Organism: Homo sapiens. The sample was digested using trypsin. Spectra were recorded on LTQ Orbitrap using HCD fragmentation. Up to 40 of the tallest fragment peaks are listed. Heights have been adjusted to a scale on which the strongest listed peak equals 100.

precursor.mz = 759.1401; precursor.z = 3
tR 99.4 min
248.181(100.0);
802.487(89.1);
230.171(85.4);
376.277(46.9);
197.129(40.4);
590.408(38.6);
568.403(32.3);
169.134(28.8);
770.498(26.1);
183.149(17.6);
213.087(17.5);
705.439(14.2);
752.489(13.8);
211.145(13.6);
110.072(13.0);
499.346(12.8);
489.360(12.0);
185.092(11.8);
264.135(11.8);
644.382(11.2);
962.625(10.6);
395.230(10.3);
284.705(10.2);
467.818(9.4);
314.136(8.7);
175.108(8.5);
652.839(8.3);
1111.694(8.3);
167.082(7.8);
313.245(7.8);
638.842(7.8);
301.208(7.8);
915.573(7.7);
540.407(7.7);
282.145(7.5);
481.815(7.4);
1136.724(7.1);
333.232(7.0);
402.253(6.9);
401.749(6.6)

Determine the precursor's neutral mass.
In daltons, 2274.398, from (m/z − 1.00728) × 3.

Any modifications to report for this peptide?
Yes: a TMT 6/10/11-plex tag on K5 and a TMT 6/10/11-plex tag on K17.

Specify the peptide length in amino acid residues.
The peptide has 17 residues.

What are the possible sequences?
TTPLK[TMT6plex]PSPLPVIPDTIK[TMT6plex] - 99%

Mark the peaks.
175.108 = a2, 185.092 = b2-H2O, 230.171 = cleaved tag, 282.145 = b3-H2O, 314.136 = int PDT, 376.277 = y1, 395.230 = b4-H2O, 401.749 = y5(2+), 489.360 = y2, 568.403 = int PLK[TMT6plex], 590.408 = y3, 705.439 = y4, 752.489 = b5-H2O, 770.498 = b5, 802.487 = y5, 915.573 = y6, 1111.694 = y8